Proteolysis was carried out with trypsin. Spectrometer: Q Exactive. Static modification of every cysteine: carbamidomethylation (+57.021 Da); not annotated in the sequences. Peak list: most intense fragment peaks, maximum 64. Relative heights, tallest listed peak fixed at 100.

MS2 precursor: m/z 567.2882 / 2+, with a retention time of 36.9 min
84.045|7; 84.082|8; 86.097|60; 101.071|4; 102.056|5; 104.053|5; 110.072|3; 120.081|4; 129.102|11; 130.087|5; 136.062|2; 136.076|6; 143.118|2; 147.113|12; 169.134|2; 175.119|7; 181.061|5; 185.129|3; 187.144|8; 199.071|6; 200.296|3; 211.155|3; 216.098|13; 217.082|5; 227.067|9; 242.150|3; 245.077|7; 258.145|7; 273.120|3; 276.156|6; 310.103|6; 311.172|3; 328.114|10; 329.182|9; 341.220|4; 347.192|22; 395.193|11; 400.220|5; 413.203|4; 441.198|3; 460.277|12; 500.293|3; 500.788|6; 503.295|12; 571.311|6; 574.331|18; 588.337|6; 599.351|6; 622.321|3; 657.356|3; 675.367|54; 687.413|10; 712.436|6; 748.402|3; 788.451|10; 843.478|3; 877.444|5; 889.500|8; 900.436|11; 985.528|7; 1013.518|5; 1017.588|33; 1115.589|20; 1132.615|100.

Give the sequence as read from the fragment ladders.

From precursor m/z 567.2882 and charge 2+, the neutral mass comes to 1132.562 Da.

Stepping through the y ions from the C-terminus, beginning from water plus a proton (19.018):
y1 147.113: +128.095 = K
y2 276.156: +129.043 = E
y3 347.192: +71.036 = A
y4 460.277: +113.085 = L/I
y5 588.337: +128.060 = Q
y6 675.367: +87.030 = S
y7 788.451: +113.084 = L/I
y8 889.500: +101.049 = T
Mass difference, last y ion to MH+: 244.07 = possibly D + E, or M(+15.99) + P (order not shown)

Sequence with mass gaps: [244.07]TLSQLAEK. L = Leu or Ile.

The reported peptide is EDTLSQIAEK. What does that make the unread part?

ED accounts for the 244.07 gap (calc. 244.070).
Peptide mass: 1132.561 Da (calculated).

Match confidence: 99%
Annotated peaks: 86.097 [imm L/I], 675.367 [y6], 347.192 [y3], 147.113 [y1], 460.277 [y4], 129.102 [y1-H2O], 788.451 [y7], 328.114 [b3-H2O], 329.182 [y3-H2O], 227.067 [b2-H2O], 84.082 [imm K-NH3], 889.500 [y8], 245.077 [b2], 258.145 [y2-H2O], 84.045 [imm E-H2O], 571.311 [y5-NH3], 276.156 [y2], 588.337 [y5], 130.087 [y1-NH3], 102.056 [a1], 400.220 [int. SQIA], 217.082 [a2], 101.071 [imm Q], 441.198 [b4-H2O], 657.356 [y6-H2O]